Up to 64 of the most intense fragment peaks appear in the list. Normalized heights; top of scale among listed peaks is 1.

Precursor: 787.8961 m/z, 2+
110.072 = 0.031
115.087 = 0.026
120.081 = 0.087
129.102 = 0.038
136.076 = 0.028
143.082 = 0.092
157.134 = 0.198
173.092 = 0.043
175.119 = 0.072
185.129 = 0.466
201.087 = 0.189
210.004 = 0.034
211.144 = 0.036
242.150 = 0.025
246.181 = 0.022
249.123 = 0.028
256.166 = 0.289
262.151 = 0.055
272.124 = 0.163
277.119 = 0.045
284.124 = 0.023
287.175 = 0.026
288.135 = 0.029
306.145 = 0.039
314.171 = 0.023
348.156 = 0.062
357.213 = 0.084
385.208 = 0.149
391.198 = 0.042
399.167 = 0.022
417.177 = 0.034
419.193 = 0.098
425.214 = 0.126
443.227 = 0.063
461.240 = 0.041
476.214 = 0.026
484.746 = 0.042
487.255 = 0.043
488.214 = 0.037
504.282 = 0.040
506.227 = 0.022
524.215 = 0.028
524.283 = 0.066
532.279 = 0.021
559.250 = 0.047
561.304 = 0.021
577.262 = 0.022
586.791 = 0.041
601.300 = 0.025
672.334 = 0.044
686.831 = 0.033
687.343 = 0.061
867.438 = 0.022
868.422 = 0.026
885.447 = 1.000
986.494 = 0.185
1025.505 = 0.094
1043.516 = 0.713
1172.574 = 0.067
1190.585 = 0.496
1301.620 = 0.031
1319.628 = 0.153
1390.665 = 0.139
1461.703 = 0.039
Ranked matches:
1. IAAEFGTPTYVYSR | 0.99
Calculated mass: 1573.7777 Da
Intensity explained: 90%
Bond coverage: 12 of 13
Source protein: Diaminopimelate decarboxylase (lysA2, Q0K660)
Location: 22-35
Residues the ladder does not order: P8-T9
Identified fragments: 115.087 -> int(AA-CO); 120.081 -> F immonium; 136.076 -> Y immonium; 143.082 -> int(AA); 157.134 -> a2; 173.092 -> int(AE-CO); 175.119 -> y1; 185.129 -> b2; 201.087 -> int(AE); 249.123 -> int(EF-CO); 256.166 -> b3; 262.151 -> y2; 272.124 -> int(AAE); 277.119 -> int(EF); 288.135 -> int(FGT-H2O); 306.145 -> int(FGT); 348.156 -> int(AEF); 357.213 -> a4; 385.208 -> b4; 419.193 -> int(AAEF); 425.214 -> y3; 443.227 -> y7++; 461.240 -> int(PTYV); 484.746 -> y8-H2O++; 504.282 -> a5; 524.283 -> y4; 532.279 -> b5; 586.791 -> y10-H2O++; 672.334 -> b7-H2O; 686.831 -> y12-H2O++; 687.343 -> y5; 867.438 -> y7-H2O; 868.422 -> y7-NH3; 885.447 -> y7; 986.494 -> y8; 1025.505 -> y9-H2O; 1043.516 -> y9; 1172.574 -> y10-H2O; 1190.585 -> y10; 1301.620 -> y11-H2O; 1319.628 -> y11; 1390.665 -> y12; 1461.703 -> y13

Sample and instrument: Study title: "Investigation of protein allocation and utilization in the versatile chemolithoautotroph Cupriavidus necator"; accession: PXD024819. This one is from Cupriavidus necator H16. The sample: strain: H16 (DSM 428); genome: GCA_000009285.2; material: whole cells; setting: chemostat steady state; medium: minimal medium, ammonium limitation (fructose carbon source); dilution rate: 0.20 per hour. The peptides come from proteins digested with trypsin. The instrument was Q Exactive HF, and the fragmentation method was HCD.